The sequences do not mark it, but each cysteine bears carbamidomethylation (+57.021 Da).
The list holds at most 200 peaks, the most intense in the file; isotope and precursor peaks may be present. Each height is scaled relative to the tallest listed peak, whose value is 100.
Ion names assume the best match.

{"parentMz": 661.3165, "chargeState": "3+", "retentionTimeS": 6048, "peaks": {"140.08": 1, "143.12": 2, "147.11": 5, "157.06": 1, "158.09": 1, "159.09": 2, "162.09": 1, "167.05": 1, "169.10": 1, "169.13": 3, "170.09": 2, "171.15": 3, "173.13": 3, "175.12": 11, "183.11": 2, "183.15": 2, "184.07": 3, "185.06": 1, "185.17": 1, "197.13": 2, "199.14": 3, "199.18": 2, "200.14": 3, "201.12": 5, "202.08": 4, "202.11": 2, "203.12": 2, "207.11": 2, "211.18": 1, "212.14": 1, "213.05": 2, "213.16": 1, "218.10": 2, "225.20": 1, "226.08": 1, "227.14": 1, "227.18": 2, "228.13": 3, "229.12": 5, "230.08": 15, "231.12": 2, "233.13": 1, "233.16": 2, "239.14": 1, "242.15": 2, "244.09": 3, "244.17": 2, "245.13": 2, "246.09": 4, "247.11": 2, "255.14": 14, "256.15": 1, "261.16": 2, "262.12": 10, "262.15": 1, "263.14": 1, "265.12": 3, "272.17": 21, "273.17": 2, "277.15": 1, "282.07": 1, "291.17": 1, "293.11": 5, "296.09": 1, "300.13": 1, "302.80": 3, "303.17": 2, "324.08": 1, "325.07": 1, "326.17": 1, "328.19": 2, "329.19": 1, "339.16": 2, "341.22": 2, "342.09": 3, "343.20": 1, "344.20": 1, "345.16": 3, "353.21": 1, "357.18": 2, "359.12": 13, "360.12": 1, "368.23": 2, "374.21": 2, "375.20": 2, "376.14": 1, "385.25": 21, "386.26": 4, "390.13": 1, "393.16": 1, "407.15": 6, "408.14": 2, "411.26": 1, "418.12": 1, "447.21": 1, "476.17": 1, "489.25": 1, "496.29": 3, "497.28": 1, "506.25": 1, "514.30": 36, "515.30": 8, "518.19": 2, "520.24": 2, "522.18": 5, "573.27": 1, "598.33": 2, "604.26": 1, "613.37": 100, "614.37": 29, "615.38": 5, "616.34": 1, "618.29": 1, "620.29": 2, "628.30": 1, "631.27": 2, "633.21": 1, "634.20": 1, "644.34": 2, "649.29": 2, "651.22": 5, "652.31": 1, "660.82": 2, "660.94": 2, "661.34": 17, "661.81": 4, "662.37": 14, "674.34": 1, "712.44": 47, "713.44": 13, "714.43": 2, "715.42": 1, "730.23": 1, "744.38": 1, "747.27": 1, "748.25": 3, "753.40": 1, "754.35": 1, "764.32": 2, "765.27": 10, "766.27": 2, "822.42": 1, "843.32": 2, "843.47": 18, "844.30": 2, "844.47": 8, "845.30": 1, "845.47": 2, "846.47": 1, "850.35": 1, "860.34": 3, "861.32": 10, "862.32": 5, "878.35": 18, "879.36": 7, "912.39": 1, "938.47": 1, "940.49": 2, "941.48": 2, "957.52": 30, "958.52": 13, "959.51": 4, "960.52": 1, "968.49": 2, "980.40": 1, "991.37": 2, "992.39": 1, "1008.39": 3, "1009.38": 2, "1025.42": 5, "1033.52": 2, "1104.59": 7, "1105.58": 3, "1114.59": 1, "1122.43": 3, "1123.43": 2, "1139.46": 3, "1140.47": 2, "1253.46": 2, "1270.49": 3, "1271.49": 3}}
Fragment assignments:
  158.09 y(1)-NH3
  171.15 int. VV-CO
  175.12 y(1)
  199.14 int. VV
  200.14 int. NL-CO
  201.12 int. VE-CO
  202.08 a(2)
  203.12 int. MV-CO
  213.05 b(2)-NH3
  218.10 int. NM-CO
  226.08 int. EN-H2O
  228.13 int. NL
  229.12 int. VE
  230.08 b(2)
  231.12 int. MV
  233.16 int. LF-CO
  244.09 int. EN
  246.09 int. NM
  255.14 y(2)-NH3
  256.15 y(2)-NH3 iso1
  261.16 int. LF
  262.12 int. FN
  265.12 int. EY-CO
  272.17 y(2)
  273.17 y(2) iso1
  293.11 int. EY
  328.19 int. VVE
  339.16 int. ENL-H2O
  342.09 b(3)-NH3
  345.16 int. NMV
  357.18 int. ENL
  359.12 b(3)
  360.12 b(3) iso1
  368.23 y(3)-NH3
  385.25 y(3)
  386.26 y(3) iso1
  393.16 int. FNM
  407.15 int. YEN
  489.25 int. NLFN
  496.29 y(4)-H2O
  497.28 y(4)-NH3
  514.30 y(4)
  515.30 y(4) iso1
  520.24 int. YENL
  522.18 b(4)
  613.37 y(5)
  614.37 y(5) iso1
  615.38 y(5) iso2
  633.21 b(5)-H2O
  634.20 b(5)-NH3
  651.22 b(5)
  712.44 y(6)
  713.44 y(6) iso1
  748.25 b(6)-NH3
  765.27 b(6)
  766.27 b(6) iso1
  843.47 y(7)
  844.47 y(7) iso1
  845.47 y(7) iso2
  846.47 y(7) iso3
  860.34 b(7)-H2O
  861.32 b(7)-NH3
  862.32 b(7)-NH3 iso1
  878.35 b(7)
  879.36 b(7) iso1
  940.49 y(8)-NH3
  957.52 y(8)
  958.52 y(8) iso1
  1008.39 b(8)-NH3
  1025.42 b(8)
  1104.59 y(9)
  1122.43 b(9)-NH3
  1123.43 b(9)-NH3 iso1
  1139.46 b(9)
  1140.47 b(9) iso1
  1270.49 b(10)
  1271.49 b(10) iso1
Sequence: NDEYENLFNMVVEIPR
ID confidence: 0.99
Mods: none; Molecular formula: C87H132N22O29S; Error: +1.3 ppm; Share of listed intensity explained: 75%; Organism: Mus musculus; Observed mass: 1980.928 Da; Order not shown by the fragments: N1-D2

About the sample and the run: organism=Mus musculus. Sample conditions: strain: C57BL/6; material: jejunum enterocytes. The sample was digested using trypsin. The fragmentation method was HCD.